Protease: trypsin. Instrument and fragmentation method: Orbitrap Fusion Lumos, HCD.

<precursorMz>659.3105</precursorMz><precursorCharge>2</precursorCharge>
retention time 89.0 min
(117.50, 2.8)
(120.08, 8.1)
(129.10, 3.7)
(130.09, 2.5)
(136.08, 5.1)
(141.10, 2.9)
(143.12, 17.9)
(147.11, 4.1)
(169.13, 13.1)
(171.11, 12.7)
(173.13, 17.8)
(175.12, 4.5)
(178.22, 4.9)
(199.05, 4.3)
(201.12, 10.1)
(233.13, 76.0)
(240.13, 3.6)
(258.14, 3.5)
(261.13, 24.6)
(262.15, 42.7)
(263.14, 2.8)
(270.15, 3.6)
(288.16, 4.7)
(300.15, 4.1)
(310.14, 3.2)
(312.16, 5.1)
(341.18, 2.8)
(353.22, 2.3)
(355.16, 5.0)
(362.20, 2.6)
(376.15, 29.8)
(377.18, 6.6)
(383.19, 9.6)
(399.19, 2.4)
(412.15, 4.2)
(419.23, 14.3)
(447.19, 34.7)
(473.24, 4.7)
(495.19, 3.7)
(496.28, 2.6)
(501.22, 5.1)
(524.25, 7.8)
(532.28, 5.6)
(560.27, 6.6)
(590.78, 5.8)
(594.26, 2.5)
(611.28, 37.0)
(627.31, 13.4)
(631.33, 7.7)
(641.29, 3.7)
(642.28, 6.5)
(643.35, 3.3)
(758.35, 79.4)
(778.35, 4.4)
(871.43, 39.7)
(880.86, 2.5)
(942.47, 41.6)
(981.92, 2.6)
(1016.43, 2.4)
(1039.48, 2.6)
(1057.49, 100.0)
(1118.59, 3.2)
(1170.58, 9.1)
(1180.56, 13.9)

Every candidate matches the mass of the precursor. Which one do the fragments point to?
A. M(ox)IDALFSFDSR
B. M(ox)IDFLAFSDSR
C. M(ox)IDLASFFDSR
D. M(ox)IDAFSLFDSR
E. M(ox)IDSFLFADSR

(A)
Match counts for b and y ions: 14 for A, 9 for B, 11 for C, 12 for D and 8 for E.

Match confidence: 99%
What each peak is:
- y(1)+, 175.12
- y(2)+, 262.15
- y(3)+, 377.18
- y(4)+, 524.25
- y(5)+, 611.28
- y(6)+, 758.35
- y(7)+, 871.43
- y(8)+, 942.47
- y(9)+, 1057.49
- y(10)+, 1170.58
- b(2)+, 261.13
- b(3)+, 376.15
- b(4)+, 447.19
- b(5)+, 560.27
- y(9)-H2O+, 1039.48
- b(3)-CH4SO+, 312.16
- b(4)-CH4SO+, 383.19
- b(5)-CH4SO+, 496.28
- b(6)-CH4SO+, 643.35
- a(2)+, 233.13
- a(5)+, 532.28
- precursor-CH4SO++, 627.31
- int(IDA), 300.15
- int(ALFS), 419.23
- imm F, 120.08